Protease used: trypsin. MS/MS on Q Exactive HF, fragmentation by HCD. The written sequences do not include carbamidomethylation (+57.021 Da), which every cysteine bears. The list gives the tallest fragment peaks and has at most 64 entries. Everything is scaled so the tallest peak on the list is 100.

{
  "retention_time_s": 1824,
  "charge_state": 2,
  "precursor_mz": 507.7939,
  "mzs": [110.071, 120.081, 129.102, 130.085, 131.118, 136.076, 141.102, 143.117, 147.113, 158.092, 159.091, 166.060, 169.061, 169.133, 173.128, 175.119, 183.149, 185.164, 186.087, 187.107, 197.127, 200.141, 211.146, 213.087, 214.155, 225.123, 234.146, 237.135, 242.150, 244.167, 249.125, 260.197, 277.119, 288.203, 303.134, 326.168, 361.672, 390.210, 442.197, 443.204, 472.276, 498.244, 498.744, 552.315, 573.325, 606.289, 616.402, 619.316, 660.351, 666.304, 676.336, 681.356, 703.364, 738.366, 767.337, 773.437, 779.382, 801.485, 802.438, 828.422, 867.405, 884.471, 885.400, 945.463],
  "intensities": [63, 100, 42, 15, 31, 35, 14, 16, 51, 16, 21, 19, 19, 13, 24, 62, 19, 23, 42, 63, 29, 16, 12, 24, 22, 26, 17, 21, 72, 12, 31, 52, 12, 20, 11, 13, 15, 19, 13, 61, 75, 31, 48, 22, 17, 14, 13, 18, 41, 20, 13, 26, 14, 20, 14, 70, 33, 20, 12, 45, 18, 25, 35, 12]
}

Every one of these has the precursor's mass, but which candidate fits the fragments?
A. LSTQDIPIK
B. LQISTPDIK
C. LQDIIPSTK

B.

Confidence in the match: 99%
Peak annotations:
147.113	y1
260.197	y2
472.276	y4
573.325	y5
660.351	y6
773.437	y7
242.150	b2
129.102	y1-H2O
130.085	y1-NH3
884.471	y8-NH3
225.123	b2-NH3
738.366	b7-NH3
214.155	a2
326.168	PDI internal